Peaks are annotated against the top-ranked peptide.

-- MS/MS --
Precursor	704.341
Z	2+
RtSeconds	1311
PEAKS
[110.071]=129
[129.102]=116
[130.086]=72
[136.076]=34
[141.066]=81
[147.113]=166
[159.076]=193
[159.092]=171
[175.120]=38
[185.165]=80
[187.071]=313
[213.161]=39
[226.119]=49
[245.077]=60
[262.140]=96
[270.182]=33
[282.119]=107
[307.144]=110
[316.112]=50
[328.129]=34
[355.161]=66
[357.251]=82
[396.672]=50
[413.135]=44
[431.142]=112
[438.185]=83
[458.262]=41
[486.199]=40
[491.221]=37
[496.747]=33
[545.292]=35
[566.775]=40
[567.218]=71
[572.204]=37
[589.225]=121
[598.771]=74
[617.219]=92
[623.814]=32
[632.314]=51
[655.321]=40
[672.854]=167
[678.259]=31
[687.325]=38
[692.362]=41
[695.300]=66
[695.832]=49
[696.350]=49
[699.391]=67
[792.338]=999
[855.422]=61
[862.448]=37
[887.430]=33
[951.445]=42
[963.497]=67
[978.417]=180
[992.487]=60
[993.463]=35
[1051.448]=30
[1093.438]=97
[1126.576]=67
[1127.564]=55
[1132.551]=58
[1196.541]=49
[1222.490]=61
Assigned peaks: 147.113 y1 +K | 357.251 y3 +PL | 699.391 y6 +PNM | 862.448 y7 +Y | 963.497 y8 +T | 1126.576 y9 +Y | 632.314 y10^2 +H | 282.119 b3 +SGH | 1051.448 b9 | 129.102 y1-H2O | 130.086 y1-NH3 | 695.832 p-NH3^2 | 110.071 Imm-H | 136.076 Imm-Y
Proposed peptide: SGHYTYPNMPLK
Confidence in the match: 99%
Chemical formula: C64H94N16O18S | Theoretical neutral mass: 1406.6653 Da | Matched intensity: 19% | Bonds covered: 7 of 11 | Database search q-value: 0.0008 | Residues whose order the peaks leave open: S1-G2, P7-M9, P10-L11

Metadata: Biological source: Scophthalmus maximus. Conditions of this sample: material: liver lipid droplets; time: 48 hours post-injection; treatment: PBS injection (control). The digest was prepared with trypsin. How were the spectra acquired? On Q Exactive HF, using HCD.